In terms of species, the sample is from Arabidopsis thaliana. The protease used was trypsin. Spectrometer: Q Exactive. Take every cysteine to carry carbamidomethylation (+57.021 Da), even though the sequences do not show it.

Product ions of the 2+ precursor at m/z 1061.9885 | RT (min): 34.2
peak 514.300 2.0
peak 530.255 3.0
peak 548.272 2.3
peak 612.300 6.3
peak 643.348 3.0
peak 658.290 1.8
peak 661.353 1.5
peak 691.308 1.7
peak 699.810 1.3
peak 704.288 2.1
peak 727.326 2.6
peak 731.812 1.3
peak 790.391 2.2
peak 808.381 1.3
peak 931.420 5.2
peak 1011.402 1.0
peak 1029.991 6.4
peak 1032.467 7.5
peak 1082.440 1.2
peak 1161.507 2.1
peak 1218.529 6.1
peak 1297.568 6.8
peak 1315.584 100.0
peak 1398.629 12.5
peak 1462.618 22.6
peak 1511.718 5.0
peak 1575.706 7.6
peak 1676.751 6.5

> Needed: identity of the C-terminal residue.
K, lysine.

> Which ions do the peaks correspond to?
y6 612.30; y7 +D 727.33; y9 +GF 931.42; y10 +T 1032.47; y11 +E 1161.51; y12 +G 1218.53; y13 +P 1315.58; y13 2+ 658.29; y14 +M(ox) 1462.62; y14 2+ 731.81; y15 +I 1575.71; y16 +T 1676.75; b5 548.27; b6 +I 661.35; y13-H2O 1297.57; y14-CH4SO 2+ 699.81; b6-H2O 643.35; p-CH4SO 2+ 1029.99

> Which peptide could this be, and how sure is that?
FVAETIM(ox)PGETGFDSYGASK
Probability: 99%

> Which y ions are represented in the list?
y6, y7, y9, y10, y11, y12, y13, y14, y15 and y16.